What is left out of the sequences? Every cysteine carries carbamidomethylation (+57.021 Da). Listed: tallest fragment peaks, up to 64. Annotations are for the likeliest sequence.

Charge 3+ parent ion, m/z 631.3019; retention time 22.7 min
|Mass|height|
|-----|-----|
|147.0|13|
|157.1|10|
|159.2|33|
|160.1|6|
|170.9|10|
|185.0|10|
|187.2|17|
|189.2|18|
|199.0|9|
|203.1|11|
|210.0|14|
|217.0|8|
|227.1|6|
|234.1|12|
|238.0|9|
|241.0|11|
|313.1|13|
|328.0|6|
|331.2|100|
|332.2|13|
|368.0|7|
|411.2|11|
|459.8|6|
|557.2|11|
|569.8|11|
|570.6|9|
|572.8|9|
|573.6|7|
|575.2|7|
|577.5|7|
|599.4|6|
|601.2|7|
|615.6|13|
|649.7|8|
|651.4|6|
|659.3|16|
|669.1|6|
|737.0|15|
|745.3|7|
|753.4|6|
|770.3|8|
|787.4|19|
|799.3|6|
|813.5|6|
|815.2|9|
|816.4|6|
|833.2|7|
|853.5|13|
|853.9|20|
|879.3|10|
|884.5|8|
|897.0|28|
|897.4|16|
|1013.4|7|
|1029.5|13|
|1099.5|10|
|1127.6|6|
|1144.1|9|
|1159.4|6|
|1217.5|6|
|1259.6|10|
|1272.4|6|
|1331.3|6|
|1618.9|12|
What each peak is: 147.0 = y1, 234.1 = y2, 331.2 = y3, 659.3 = y6, 787.4 = y7, 1029.5 = y9, 572.8 = y10²⁺, 1259.6 = y11, 745.3 = y13²⁺, 1618.9 = y14, 853.5 = y15²⁺, 897.0 = y16²⁺, 187.2 = b2, 217.0 = y2-NH3, 313.1 = y3-H2O, 770.3 = y7-NH3, 1127.6 = y10-NH3, 159.2 = a2
Interpretation: VSSEETDDNKQNTLPSK
Est. probability: 0.99
Modified residues: none; Calculated mass: 1890.8807 Da; Precursor mass error: +1.7 ppm; Explained intensity: 45%; Backbone bonds with an ion: 12 of 16; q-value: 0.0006; Observed mass: 1890.884 Da; Specificity: one end was not made by the enzyme

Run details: Peptides were generated by digestion with trypsin. Fragmentation by HCD. Fragment tolerance: 0.5 m/z.